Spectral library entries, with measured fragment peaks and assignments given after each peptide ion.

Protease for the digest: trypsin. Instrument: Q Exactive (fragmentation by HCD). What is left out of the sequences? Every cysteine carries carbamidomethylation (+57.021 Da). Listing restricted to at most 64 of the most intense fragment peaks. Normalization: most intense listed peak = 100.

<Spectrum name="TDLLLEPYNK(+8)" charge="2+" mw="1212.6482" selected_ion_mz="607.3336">
<mz>101.072 110.072 120.081 129.066 129.103 136.076 137.104 137.117 141.103 145.098 155.128 171.077 173.056 175.119 181.098 183.114 185.129 189.087 199.181 200.140 201.124 209.093 215.140 217.082 226.165 227.176 229.118 233.129 243.134 251.161 252.144 261.123 269.170 278.114 284.161 302.172 312.156 330.166 340.187 342.203 347.173 375.167 376.154 393.180 397.197 397.246 398.236 415.205 415.256 425.240 432.235 441.181 443.251 494.248 511.273 512.261 528.281 529.287 623.295 640.319 658.329 771.414 884.498 997.579</mz>
<intensity>5 4 3 10 3 17 6 20 3 6 8 20 4 2 2 3 2 29 24 5 8 2 4 82 3 19 6 12 8 4 9 11 39 2 8 9 7 68 3 4 2 15 6 5 2 6 2 2 6 3 10 3 9 2 7 11 6 100 2 22 17 38 22 9</intensity>
<annotation>"" "" "" "" "" "Y immonium" "" "y1-H2O" "" "" "y1" "" "" "" "" "" "" "a2" "internal LL-CO" "" "internal DL-CO" "" "internal LE-CO" "b2" "" "internal LL" "internal DL" "internal PY-CO" "internal LE" "y2-H2O" "y2-NH3" "internal PY" "y2" "internal YN" "" "a3" "b3-H2O" "b3" "internal LEP" "internal DLL" "" "internal PYN" "" "" "" "" "" "y3-NH3" "a4" "b4-H2O" "y3" "" "b4" "" "y4-H2O" "y4-NH3" "" "y4" "" "y5-H2O" "y5" "y6" "y7" "y8"</annotation>
</Spectrum>
Probability: 0.99

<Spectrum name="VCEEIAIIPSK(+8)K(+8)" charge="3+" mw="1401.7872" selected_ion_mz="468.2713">
<mz>101.072 102.056 110.072 113.072 120.081 129.103 130.087 136.076 137.105 137.117 143.118 147.113 155.128 157.134 159.093 167.105 169.098 173.092 173.128 175.118 181.097 183.114 183.149 185.093 185.128 185.164 187.108 187.143 199.071 199.181 201.087 201.123 215.139 221.130 224.149 227.177 233.054 238.164 243.080 246.182 249.161 272.162 283.147 290.080 291.237 314.172 321.202 332.017 378.269 389.217 419.122 446.247 457.298 475.321 484.246 518.194 588.405 603.242 661.357 672.336 701.488 702.316 772.529</mz>
<intensity>8 25 47 6 68 34 20 100 10 89 28 8 22 6 8 6 8 10 24 6 19 6 5 9 36 5 10 6 6 18 6 17 6 9 9 5 26 10 6 6 8 8 7 7 24 8 18 9 8 10 18 7 7 96 6 9 21 8 7 8 8 8 8</intensity>
<annotation>"" "E immonium" "" "" "" "" "" "" "" "y1-H2O" "" "" "y1" "" "" "" "" "" "" "" "" "" "" "" "" "" "" "" "" "" "" "" "" "" "" "" "" "y4^2" "" "" "" "" "" "" "y2" "" "" "" "y3" "" "" "" "" "y4" "" "b4" "y5" "" "" "" "y6" "b6" "y7"</annotation>
</Spectrum>
Probability: 0.99

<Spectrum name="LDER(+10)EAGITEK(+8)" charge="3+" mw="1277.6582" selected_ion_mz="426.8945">
<mz>101.072 102.056 105.066 110.072 120.081 127.087 128.107 129.066 129.103 131.118 136.076 137.104 137.117 143.118 155.082 155.127 157.134 160.043 173.129 175.119 183.114 185.128 192.015 199.182 201.124 203.103 235.109 242.150 248.149 251.103 257.125 266.159 283.186 284.169 334.191 377.191 385.219 393.233 394.217 411.245 442.265 461.260 499.289 516.777 521.291 522.279 525.279 525.783 539.305 553.258 555.330 573.304 582.791 583.295 598.361 613.320 640.283 652.388 668.284 699.397 753.375 781.369 882.420 1011.475</mz>
<intensity>6 15 8 13 14 11 5 5 7 6 22 28 42 7 9 43 11 5 100 5 7 19 14 5 33 5 7 12 4 6 6 21 5 7 7 4 11 9 10 7 5 6 10 5 6 11 5 21 10 9 5 4 5 32 5 4 5 31 9 9 9 10 5 6</intensity>
<annotation>"" "E immonium" "" "" "" "" "" "" "" "" "" "" "y1-H2O" "" "" "y1" "" "" "" "" "" "" "" "" "a2" "" "" "internal AGI" "" "" "" "y2-H2O" "" "y2" "" "" "y3" "" "" "" "" "y8^2" "" "y9-H2O^2" "" "" "" "y9^2" "" "" "y5" "" "" "y10^2" "" "" "" "" "" "" "a7" "b7" "" ""</annotation>
</Spectrum>
Probability: 0.99